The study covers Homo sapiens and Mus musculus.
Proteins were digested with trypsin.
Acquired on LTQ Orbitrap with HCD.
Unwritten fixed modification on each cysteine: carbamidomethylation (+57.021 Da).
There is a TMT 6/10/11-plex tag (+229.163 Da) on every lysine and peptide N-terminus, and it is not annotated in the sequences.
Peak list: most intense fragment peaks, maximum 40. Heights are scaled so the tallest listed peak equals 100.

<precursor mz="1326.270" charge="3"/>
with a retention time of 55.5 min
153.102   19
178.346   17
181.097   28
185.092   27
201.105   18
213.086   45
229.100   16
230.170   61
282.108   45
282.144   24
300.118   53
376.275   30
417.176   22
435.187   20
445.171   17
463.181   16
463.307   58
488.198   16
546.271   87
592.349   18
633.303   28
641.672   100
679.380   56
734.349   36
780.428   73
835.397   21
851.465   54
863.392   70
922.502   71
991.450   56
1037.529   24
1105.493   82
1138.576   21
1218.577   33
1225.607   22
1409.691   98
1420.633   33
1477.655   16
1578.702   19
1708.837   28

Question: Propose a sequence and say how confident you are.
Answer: SNDSTEQNLSDGTPMPDSYPTTPSSTDAATSESK, 99%

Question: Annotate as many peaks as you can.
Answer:
  185.092 int(PS)
  201.105 int(PM-28)
  213.086 int(PD)
  229.100 int(PM)
  230.170 whole tag
  282.108 int(PDS-18)
  300.118 int(PDS)
  376.275 y1
  463.181 int(PDSY)
  463.307 y2
  488.198 int(PSSTD)
  546.271 b3
  592.349 y3
  633.303 b4
  679.380 y4
  734.349 b5
  780.428 y5
  835.397 a6
  851.465 y6
  863.392 b6
  922.502 y7
  991.450 b7
  1037.529 y8
  1105.493 b8
  1138.576 y9
  1218.577 b9
  1225.607 y10
  1409.691 y12
  1420.633 b11
  1477.655 b12
  1578.702 b13
  1708.837 y15

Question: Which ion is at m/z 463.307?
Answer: m/z 463.307 represents y2, namely the last 2 residues (SK), charge 1+.

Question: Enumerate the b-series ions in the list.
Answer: b3, b4, b5, b6, b7, b8, b9, b11, b12 and b13.

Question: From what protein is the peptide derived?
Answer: E3 ubiquitin-protein ligase HUWE1 (HUWE1, Q7Z6Z7, Homo sapiens), residues 2726 to 2759.

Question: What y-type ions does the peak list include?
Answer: y1, y2, y3, y4, y5, y6, y7, y8, y9, y10, y12 and y15.